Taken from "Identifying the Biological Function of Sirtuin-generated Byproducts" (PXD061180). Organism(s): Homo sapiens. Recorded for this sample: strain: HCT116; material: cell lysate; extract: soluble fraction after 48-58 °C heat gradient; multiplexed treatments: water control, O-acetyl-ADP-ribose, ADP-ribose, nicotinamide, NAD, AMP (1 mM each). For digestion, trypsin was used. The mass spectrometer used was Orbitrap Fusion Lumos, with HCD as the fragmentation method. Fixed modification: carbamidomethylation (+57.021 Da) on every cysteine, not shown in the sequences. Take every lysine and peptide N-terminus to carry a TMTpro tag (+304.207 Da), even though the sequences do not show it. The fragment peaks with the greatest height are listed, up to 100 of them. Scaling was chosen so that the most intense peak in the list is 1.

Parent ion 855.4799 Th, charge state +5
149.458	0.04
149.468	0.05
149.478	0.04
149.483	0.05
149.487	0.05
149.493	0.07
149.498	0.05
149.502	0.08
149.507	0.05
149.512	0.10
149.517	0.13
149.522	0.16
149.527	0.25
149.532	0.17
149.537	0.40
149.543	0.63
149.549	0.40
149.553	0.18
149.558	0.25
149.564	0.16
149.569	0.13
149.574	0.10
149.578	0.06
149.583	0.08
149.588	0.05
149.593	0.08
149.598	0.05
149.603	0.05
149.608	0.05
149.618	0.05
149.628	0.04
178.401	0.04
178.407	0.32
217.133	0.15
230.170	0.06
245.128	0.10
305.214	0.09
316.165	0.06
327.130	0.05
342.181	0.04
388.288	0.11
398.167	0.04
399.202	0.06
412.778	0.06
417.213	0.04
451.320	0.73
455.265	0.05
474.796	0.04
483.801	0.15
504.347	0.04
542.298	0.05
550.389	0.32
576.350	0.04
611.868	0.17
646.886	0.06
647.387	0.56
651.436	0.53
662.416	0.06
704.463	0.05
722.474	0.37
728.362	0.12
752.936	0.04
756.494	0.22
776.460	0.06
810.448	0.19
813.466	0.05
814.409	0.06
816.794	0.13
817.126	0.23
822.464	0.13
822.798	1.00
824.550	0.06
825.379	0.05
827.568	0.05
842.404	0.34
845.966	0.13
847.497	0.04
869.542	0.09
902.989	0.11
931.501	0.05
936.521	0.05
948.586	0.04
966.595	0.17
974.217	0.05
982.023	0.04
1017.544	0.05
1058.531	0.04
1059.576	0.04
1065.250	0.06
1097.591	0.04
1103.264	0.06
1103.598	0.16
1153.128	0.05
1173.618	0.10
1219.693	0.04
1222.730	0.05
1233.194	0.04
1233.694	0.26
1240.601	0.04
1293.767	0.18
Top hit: SKPETAAPNDANGTAKPPFLSGENPFATVK
Confidence: very strong, 99%
PTMs: only the fixed ones; Formula: C167[13C]28H310N40[15N]8O57; Calculated mass: 4272.3537 Da; Cleavages seen: 21 of 29; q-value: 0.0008; Protein match: BAR/IMD domain-containing adapter protein 2-like 1 (BAIAP2L1, Q9UHR4); Residues: 467-496; Measured neutral mass: 4272.363 Da; Specificity: one end was not made by the enzyme; Residues whose order the peaks leave open: S1-K2, P3-T5, P8-N9, P17-F19, S21-E23
Fragment assignments: 217.133 (int PF-CO), 245.128 (int PF), 305.214 (whole tag), 316.165 (int PFA), 327.130 (int PND), 342.181 (int PPF), 398.167 (int APND), 412.778 (b2^2+), 417.213 (int PFAT), 451.320 (y1), 455.265 (int PPFL), 474.796 (y6-H2O^2+), 483.801 (y6^2+), 504.347 (int AK), 542.298 (int PPFLS), 550.389 (y2), 576.350 (b5^2+), 611.868 (b6^2+), 647.387 (b7^2+), 651.436 (y3), 662.416 (int GTAK), 704.463 (y4-H2O), 722.474 (y4), 752.936 (b9^2+), 810.448 (b10^2+), 822.798 (b16^3+), 824.550 (b2), 845.966 (b11^2+), 869.542 (y5), 902.989 (b12^2+), 931.501 (b13^2+), 936.521 (b19^3+), 948.586 (y6-H2O), 966.595 (y6), 974.217 (b20^3+), 982.023 (b14^2+), 1017.544 (b15^2+), 1065.250 (b23^3+), 1103.264 (b24^3+), 1103.598 (b24^3+ isotope), 1222.730 (b6), 1233.694 (b16^2+), 1293.767 (b7)